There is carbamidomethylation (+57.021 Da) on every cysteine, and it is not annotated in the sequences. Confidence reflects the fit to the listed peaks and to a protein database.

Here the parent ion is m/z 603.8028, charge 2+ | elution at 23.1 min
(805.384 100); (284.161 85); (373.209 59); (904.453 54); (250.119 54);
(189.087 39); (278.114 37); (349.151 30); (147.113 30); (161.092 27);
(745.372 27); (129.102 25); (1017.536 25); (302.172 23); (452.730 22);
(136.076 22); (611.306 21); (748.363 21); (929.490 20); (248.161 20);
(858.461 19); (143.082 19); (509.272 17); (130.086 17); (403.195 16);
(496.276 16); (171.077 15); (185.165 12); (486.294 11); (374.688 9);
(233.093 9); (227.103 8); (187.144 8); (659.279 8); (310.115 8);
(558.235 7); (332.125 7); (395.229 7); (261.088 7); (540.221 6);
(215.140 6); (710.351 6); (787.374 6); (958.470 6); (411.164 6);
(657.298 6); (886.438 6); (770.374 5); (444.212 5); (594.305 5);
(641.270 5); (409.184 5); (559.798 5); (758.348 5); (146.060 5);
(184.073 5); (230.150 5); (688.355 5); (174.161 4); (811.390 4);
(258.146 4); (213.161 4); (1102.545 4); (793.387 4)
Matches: {"NYAIGSDIPEK": "50%", "NYALGSDIPEK": "50%"}
Peaks accounted for (best match): 373.209 y(3) | 250.119 a(2) | 278.114 b(2) | 349.151 b(3) | 147.113 y(1) | 745.372 y(7) | 129.102 y(1)-H2O | 136.076 imm Y | 929.490 y(9) | 858.461 y(8) | 130.086 y(1)-NH3 | 486.294 y(4) | 332.125 b(3)-NH3 | 261.088 b(2)-NH3 | 688.355 y(6) | 258.146 y(2)-H2O

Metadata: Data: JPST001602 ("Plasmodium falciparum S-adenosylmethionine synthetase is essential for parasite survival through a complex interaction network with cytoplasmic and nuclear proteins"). The digestion used trypsin. MS2 fragmentation method: HCD.